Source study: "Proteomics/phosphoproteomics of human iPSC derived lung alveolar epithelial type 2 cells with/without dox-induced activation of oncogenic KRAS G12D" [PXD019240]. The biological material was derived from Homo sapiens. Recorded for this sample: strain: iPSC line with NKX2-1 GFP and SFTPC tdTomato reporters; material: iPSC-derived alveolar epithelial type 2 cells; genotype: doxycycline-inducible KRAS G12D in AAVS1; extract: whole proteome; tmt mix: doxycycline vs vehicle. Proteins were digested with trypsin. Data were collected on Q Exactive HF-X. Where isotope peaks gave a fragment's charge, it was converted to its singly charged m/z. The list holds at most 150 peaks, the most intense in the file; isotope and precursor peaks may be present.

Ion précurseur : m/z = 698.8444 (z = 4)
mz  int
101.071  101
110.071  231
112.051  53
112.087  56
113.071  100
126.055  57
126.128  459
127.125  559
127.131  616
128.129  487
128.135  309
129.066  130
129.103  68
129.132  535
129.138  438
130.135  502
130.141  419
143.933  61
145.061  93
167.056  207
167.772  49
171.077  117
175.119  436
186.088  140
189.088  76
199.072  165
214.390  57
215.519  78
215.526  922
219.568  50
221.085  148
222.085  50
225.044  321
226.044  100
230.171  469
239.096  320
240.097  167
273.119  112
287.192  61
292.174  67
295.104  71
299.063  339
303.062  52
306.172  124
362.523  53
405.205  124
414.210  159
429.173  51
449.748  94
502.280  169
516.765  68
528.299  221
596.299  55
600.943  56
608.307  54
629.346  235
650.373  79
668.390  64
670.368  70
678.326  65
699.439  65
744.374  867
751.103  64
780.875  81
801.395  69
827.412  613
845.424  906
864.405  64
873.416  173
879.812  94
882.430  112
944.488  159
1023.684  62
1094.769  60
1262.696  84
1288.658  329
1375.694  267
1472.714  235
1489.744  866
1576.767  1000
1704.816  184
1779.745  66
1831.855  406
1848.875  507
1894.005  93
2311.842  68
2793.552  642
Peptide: (tmt)-GPSGTDTVSGQSNSGNNGNNGK(tmt)ER, 99%
Theoretical neutral mass: 2791.3487 Da; Mass error: -0.1 ppm; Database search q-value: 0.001; Source protein: Trinucleotide repeat-containing gene 6B protein (TNRC6B, Q9UPQ9); Organism: Homo sapiens; Observed mass: 2791.348 Da
Annotation: imm. Q 101.071, imm. R-NH3 112.087, reporter 126.128, reporter 127.125, reporter 127.131, reporter 128.129, reporter 128.135, reporter 129.132, reporter 129.138, reporter 130.135, reporter 130.141, int SG 145.061, y1 175.119, int GQ 186.088, tag ion 230.171, int SGQ 273.119, b1 287.192, y7^2 502.280, b4 528.299, b5 629.346, b6 744.374, b7-H2O 827.412, b7 845.424, b8 944.488, y10 1288.658, y11 1375.694, y12-NH3 1472.714, y12 1489.744, y13 1576.767, y14 1704.816, y16-NH3 1831.855, y16 1848.875